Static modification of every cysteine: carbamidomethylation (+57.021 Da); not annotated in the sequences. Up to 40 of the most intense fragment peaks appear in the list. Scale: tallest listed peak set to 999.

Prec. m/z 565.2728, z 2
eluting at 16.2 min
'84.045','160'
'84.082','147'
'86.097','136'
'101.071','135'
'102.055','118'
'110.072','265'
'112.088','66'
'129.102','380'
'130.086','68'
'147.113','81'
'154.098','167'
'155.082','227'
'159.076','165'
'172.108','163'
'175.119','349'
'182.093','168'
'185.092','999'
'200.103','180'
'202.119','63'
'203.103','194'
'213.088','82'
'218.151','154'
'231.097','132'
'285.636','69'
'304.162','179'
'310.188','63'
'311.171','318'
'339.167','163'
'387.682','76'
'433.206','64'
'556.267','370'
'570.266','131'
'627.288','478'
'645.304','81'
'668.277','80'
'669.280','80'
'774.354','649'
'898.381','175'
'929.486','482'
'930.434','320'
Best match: QAGVFGHEER
Assignment confidence: 0.99
Mods: none | Theoretical neutral mass: 1128.5312 Da | Share of listed intensity explained: 48% | Bond coverage: 7 of 9 | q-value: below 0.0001 | Protein: SsrA-binding protein (smpB, A1AZQ0) | Residues: 73-82 | Species: Paracoccus denitrificans | Precursor neutral mass: 1128.531 Da | Order taken from the database: Q1-A2, G3-V4
Fragment ions:
84.045: Imm-E-H2O
101.071: a1
102.055: Imm-E
110.072: Imm-H
112.088: Imm-R-NH3
172.108: a2
175.119: y1
182.093: b2-H2O
200.103: b2
304.162: y2
339.167: b4-NH3
387.682: y6²⁺
433.206: y3
556.267: parent-H2O²⁺
570.266: y4
627.288: y5
774.354: y6
930.434: y8

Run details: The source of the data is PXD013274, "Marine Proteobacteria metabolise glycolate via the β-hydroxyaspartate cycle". Sample from Paracoccus denitrificans PD1222. Conditions of this sample: strain: PD1222; material: cells; time: mid-exponential phase; extract: SDS lysate, tryptic peptides (SP3). Proteins were cut into peptides with trypsin. Run on Q Exactive.